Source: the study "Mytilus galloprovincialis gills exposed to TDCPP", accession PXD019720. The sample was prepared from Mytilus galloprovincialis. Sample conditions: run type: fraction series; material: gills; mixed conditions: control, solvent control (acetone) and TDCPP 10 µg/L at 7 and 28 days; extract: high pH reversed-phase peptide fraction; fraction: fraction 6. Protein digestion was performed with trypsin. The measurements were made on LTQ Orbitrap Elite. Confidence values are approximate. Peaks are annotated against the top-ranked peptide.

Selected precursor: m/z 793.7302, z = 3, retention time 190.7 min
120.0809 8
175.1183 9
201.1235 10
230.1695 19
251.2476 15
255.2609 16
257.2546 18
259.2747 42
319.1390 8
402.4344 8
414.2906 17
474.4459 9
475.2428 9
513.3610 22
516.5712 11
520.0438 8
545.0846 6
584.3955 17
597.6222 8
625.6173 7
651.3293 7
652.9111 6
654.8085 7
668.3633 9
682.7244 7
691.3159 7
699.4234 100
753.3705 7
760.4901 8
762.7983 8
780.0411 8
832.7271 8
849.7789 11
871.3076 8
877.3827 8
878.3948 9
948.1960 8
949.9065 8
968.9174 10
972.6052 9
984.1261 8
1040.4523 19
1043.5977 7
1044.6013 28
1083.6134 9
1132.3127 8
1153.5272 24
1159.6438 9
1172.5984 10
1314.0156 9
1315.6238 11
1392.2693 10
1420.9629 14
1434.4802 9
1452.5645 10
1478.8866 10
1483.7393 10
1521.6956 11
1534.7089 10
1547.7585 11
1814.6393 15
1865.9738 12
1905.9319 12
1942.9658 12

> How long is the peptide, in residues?
It contains 18 residues.

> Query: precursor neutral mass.
The neutral mass is 2378.169 Da, from (m/z − 1.00728) × 3.

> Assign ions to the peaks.
mz,ion
699.4234,b5
1153.5272,y8
513.3610,b3
230.1695,intact tag
1040.4523,y7
584.3955,b4
414.2906,b2
175.1183,y1
475.2428,y3
877.3827,y6
691.3159,y5

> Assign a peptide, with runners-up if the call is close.
(tmt)-AIVADPNQGMIYWTDWNR
Chance of being right: 0.99

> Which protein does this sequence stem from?
Nidogen (Entactin) (MGAL_10B075923, A0A8B6DPC7), residues 479 to 496.

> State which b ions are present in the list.
b2, b3, b4 and b5.

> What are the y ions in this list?
y1, y3, y5, y6, y7 and y8.